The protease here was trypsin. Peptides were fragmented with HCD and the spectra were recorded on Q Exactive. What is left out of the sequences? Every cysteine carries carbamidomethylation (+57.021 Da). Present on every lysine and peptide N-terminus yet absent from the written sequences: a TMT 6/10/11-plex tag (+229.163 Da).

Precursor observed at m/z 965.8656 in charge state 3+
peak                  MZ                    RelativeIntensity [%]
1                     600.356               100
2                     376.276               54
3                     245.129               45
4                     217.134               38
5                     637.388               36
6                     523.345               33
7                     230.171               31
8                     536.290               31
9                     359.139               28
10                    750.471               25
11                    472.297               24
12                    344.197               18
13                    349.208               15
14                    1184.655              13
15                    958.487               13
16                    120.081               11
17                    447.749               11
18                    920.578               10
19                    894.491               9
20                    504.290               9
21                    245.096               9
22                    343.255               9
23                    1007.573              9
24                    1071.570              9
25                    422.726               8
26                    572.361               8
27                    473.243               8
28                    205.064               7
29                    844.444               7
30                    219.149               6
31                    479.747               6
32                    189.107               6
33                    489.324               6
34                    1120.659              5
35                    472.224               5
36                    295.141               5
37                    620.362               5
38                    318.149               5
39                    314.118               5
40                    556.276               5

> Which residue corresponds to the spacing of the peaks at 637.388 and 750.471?
Peak-to-peak difference 113.083; matches leucine or isoleucine (L/I), residue mass 113.084.

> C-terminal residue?
Lysine (K)

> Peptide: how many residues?
A total of 21 residues.

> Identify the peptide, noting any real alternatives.
LEQPM(ox)NLIPFVETAM(ox)GLLNFK
Estimated confidence: 98%
Lower-ranked matches: none close

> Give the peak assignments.
b3: 600.356
y1: 376.276
int(PF): 245.129
int(PF-CO): 217.134
y3: 637.388
y2: 523.345
tag ion: 230.171
int(PM(ox)N): 359.139
y4: 750.471
b2: 472.297
int(PFV): 344.197
b8: 1184.655
b6: 958.487
Imm-F: 120.081
y6: 920.578
b6-CH4SO: 894.491
int(PM(ox)): 245.096
b1: 343.255
b7-CH4SO: 1007.573
b7: 1071.570
a3: 572.361
int(PFVE): 473.243
int(M(ox)G): 205.064
b5: 844.444
b8-CH4SO: 1120.659
int(PM(ox)NL): 472.224
int(M(ox)GL): 318.149

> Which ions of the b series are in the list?
b1, b2, b3, b5, b6, b7 and b8.

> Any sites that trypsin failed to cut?
None were missed.

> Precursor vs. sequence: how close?
m/z calculated: 965.8637. Resulting error: +2.0 ppm.